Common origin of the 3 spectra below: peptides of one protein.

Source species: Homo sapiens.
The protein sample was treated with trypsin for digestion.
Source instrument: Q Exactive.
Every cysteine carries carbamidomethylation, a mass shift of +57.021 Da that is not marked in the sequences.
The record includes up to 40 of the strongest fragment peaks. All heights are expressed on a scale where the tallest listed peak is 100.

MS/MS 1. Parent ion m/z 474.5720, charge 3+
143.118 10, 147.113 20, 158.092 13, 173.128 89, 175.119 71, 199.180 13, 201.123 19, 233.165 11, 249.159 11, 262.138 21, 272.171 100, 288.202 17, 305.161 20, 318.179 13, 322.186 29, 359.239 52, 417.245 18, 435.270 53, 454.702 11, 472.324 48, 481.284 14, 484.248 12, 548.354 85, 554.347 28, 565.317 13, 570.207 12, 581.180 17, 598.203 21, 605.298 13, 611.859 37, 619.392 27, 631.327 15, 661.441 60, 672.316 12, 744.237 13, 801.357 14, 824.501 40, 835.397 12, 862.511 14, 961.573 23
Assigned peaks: 175.119 -> y1 +R | 322.186 -> y2 +F | 435.270 -> y3 +L | 548.354 -> y4 +I | 661.441 -> y5 +I | 824.501 -> y6 +Y | 481.284 -> y7^2 +H | 598.203 -> b5 | 158.092 -> y1-NH3 | 305.161 -> y2-NH3 | 581.180 -> b5-NH3 | 744.237 -> b6-NH3 | 570.207 -> a5
Plausible peptides: {"CDANHYIILFR": "99%"}
Another precursor seems to contribute: KADVEEEFLALR (3+, m/z 473.92): 288.202 -> y2 | 359.239 -> y3 | 472.324 -> y4 | 619.392 -> y5 | 672.316 -> b6 | 801.357 -> b7

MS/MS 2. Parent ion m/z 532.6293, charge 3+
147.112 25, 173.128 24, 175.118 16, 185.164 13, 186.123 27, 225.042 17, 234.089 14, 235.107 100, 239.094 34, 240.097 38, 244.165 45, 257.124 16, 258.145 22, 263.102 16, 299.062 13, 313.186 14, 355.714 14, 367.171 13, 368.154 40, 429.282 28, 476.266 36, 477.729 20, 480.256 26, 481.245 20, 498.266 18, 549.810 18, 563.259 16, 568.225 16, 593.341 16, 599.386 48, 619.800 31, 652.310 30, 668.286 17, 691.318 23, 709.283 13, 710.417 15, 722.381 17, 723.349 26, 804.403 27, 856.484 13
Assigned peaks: 147.112 -> y1 +K | 244.165 -> y2 +P | 429.282 -> y4 +GK | 599.386 -> y6 +GL | 856.484 -> y8 +EQ | 549.810 -> y10^2 +LE | 257.124 -> b2 +QQ | 498.266 -> b4 +QI | 710.417 -> y7-NH3 | 355.714 -> y7-NH3^2 | 240.097 -> b2-NH3 | 367.171 -> b3-H2O | 368.154 -> b3-NH3 | 480.256 -> b4-H2O | 593.341 -> b5-H2O | 722.381 -> b6-H2O | 186.123 -> int(GK)
Plausible peptides: {"QQQILEEQGLGKPK": "99%"}

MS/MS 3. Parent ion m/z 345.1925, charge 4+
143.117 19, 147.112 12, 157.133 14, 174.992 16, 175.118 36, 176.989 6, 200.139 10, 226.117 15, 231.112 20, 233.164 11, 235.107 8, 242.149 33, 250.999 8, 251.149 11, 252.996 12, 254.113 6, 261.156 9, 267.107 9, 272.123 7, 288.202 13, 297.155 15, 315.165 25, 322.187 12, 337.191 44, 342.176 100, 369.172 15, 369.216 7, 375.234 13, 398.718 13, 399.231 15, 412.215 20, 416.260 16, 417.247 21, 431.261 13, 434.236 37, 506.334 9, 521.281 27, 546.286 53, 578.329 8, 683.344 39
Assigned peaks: 175.118 -> y1 +R | 417.247 -> y3 +LE | 546.286 -> y4 +E | 683.344 -> y5 +H | 342.176 -> y5^2 | 398.718 -> y6^2 +L | 434.236 -> y7^2 +A | 200.139 -> b2 +AK | 315.165 -> b3 +D | 412.215 -> b4 +P | 399.231 -> y3-H2O | 297.155 -> b3-H2O | 251.149 -> int(LH) | 267.107 -> int(HE) | 322.187 -> int(ALH)
Plausible peptides: {"AKDPVALHELER": "98%"}

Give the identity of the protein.
Calmodulin-regulated spectrin-associated protein 1 (CAMSAP1, Q5T5Y3).